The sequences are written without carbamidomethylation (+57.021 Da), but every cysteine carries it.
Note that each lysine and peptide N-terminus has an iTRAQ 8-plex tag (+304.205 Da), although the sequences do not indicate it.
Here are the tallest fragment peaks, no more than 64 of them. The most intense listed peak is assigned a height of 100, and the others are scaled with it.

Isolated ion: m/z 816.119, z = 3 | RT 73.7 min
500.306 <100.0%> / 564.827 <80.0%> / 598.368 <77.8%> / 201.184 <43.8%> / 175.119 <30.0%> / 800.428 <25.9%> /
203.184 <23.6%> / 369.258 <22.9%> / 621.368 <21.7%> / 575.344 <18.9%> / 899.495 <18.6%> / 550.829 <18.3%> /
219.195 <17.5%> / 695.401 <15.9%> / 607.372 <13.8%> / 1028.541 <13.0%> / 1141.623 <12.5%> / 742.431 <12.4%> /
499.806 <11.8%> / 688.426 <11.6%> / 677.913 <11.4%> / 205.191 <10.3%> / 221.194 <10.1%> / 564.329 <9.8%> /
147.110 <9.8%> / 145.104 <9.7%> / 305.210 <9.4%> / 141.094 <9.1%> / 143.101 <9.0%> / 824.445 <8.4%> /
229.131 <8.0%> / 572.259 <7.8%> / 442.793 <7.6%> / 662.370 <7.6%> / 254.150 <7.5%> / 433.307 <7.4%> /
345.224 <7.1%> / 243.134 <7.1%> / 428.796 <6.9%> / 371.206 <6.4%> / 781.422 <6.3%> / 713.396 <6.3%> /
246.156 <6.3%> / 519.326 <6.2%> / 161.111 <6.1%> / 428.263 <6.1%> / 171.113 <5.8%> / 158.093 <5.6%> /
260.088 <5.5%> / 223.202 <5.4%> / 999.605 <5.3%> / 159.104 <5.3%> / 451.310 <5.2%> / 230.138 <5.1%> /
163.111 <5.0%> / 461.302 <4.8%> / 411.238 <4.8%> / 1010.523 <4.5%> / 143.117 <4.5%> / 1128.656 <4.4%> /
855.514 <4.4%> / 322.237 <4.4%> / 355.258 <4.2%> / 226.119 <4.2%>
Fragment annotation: [(175.12, "y1"), (246.16, "y2"), (345.22, "y3"), (662.37, "y6"), (369.26, "b1^2+"), (442.79, "b2^2+"), (999.61, "b3"), (500.31, "b3^2+"), (1128.66, "b4"), (564.83, "b4^2+"), (621.37, "b5^2+"), (677.91, "b6^2+"), (742.43, "b7^2+"), (158.09, "y1-NH3"), (229.13, "y2-NH3"), (428.26, "y4-CH4SO"), (598.37, "y6-CH4SO"), (713.40, "y7-CH4SO"), (800.43, "y8-CH4SO"), (899.50, "y9-CH4SO"), (1028.54, "y10-CH4SO"), (1141.62, "y11-CH4SO"), (260.09, "internal-SDG"), (305.21, "whole tag")]
Peptide: KFDEILEVSDGIM(ox)VAR [confident]
Modified residues: oxidation on M13; Calculated monoisotopic mass: 2445.3399 Da; Backbone bonds with an ion: 11 of 15; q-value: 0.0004; From protein: Pyruvate kinase PKLR (Pklr, P12928); Residues: 322-337; Observed mass: 2445.335 Da; Order taken from the database: V8-D10, G11-M13

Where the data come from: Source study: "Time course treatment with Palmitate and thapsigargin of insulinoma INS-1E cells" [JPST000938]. Sample species: Rattus rattus. Digest: trypsin. Acquisition: HCD on LTQ Orbitrap Velos.